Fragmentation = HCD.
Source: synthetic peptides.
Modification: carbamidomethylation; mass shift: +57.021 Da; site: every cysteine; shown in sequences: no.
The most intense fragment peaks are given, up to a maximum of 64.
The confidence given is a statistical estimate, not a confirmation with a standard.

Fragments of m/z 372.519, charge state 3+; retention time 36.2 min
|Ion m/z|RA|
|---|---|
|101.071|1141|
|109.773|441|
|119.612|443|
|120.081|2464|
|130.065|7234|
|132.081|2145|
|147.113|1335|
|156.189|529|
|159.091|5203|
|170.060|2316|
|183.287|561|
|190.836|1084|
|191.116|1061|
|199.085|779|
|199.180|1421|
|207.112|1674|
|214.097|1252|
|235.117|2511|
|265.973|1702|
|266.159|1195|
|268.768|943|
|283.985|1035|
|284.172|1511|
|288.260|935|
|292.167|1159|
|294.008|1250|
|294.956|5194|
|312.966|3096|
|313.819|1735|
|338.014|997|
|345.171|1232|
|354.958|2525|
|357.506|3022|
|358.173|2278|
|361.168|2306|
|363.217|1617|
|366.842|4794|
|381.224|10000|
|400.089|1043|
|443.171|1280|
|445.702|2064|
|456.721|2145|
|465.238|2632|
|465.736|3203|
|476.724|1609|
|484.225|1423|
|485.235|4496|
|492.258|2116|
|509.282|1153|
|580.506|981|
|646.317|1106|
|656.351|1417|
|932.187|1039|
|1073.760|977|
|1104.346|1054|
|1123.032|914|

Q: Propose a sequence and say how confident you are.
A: WWSFQPHK, confident, 99%

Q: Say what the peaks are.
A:
immonium Q: 101.07
immonium F: 120.08
y1: 147.11
immonium W: 159.09
y3++: 191.12
y2-H2O: 266.16
y2: 284.17
a2: 345.17
y3-H2O: 363.22
p-NH3+++: 366.84
y3: 381.22
y7-NH3++: 456.72
y7++: 465.24
y4-NH3: 492.26
y4: 509.28
y5: 656.35

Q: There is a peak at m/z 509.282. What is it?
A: m/z 509.282 is y4: the last 4 residues (QPHK), charge 1+.

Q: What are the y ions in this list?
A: y1, y2, y3, y4, y5 and y7.